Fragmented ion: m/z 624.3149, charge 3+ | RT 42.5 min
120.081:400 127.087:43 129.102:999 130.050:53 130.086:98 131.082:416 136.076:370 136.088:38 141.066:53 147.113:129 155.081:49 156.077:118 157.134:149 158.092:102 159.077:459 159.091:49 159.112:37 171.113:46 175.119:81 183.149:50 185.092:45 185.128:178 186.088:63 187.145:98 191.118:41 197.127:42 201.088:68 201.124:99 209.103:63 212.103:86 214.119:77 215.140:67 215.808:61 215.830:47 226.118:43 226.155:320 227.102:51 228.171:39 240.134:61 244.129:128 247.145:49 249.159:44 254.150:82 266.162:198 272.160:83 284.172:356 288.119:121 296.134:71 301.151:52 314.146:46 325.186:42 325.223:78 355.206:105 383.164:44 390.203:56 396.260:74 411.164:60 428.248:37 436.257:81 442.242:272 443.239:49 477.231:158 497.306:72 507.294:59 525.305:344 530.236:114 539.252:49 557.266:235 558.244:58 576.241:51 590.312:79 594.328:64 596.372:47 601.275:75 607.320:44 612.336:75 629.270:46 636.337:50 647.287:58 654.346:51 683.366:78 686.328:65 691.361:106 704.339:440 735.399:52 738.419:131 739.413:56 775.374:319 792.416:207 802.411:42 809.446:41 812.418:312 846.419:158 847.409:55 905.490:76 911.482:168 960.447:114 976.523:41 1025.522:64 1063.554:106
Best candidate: SAEPKVAEVNAAFDSAHK
Probability correct: 0.99
Elemental formula: C81H127N23O28; Error: +0.4 ppm; Stretches of unproven order: S1-A2, P4-V6
Ions assigned: 120.081 immonium F, 129.102 y1-H2O, 130.086 y1-NH3, 131.082 a2, 141.066 b2-H2O, 147.113 y1, 158.092 int(NA-CO), 159.077 b2, 171.113 int(VA), 186.088 int(NA), 201.088 int(AE), 209.103 int(AH), 214.119 int(VN), 226.155 int(PK), 227.102 int(EP), 228.171 int(KV), 266.162 y2-H2O, 284.172 y2, 288.119 b3, 296.134 int(SAH), 325.223 int(PKV), 355.206 y3, 396.260 int(PKVA), 411.164 int(DSAH), 428.248 int(KVAE), 442.242 y4, 525.305 int(PKVAE), 539.252 y5-H2O, 557.266 y5, 594.328 b6-H2O, 612.336 b6, 683.366 b7, 686.328 y6-H2O, 704.339 y6, 775.374 y7, 792.416 y15^2, 812.418 b8, 846.419 y8, 911.482 b9, 960.447 y9, 1025.522 b10

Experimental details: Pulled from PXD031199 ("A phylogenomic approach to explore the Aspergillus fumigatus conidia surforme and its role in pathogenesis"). Recorded for this sample: material: conidial surface peptides (trypsin shaving); medium: potato dextrose agar. Digestion was done with trypsin. Measured on Q Exactive HF.